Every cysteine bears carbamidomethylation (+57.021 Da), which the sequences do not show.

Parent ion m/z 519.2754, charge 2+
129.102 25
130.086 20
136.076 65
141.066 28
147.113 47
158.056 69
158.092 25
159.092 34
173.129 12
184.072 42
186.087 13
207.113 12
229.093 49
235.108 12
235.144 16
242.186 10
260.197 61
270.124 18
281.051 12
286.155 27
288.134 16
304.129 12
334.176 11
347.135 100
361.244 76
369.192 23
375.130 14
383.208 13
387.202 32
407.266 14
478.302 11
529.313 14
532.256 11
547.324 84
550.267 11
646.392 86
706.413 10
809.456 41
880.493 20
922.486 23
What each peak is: 147.11 y1; 260.20 y2; 361.24 y3; 547.32 y4; 646.39 y5; 809.46 y6; 880.49 y7; 158.06 b1; 229.09 b2; 129.10 y1-H2O; 130.09 y1-NH3; 242.19 y2-H2O; 529.31 y4-H2O; 375.13 b3-NH3; 207.11 int AY-CO; 235.11 int AY; 270.12 int WT-H2O; 286.16 int VW; 288.13 int WT; 334.18 int AYV; 369.19 int VWT-H2O; 387.20 int VWT; 550.27 int YVWT; 136.08 imm(Y); 159.09 imm(W)
First choice: (+43.01)-NAYVWTLK, 99%
PTMs: carbamylation on the N-terminus
Intensity explained: 72%
Protein match: Actin-related protein 2/3 complex subunit 1B (ARPC1B, O15143)

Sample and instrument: The material is from Homo sapiens. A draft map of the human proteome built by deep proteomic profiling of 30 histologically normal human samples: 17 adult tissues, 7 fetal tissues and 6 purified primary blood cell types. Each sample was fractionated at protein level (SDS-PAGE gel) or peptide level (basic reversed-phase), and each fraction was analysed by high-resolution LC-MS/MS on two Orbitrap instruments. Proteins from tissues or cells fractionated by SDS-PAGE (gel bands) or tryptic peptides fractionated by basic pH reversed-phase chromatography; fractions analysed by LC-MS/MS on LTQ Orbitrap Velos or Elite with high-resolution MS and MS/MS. Experimental condition: clinical group: histologically normal; time: adult; material: monocytes; extract: basic reversed-phase peptide fractionation; method: basic reversed-phase fractionation, LTQ Orbitrap Elite; fraction: 24. Digestion of the proteins employed trypsin. Fragmented using HCD.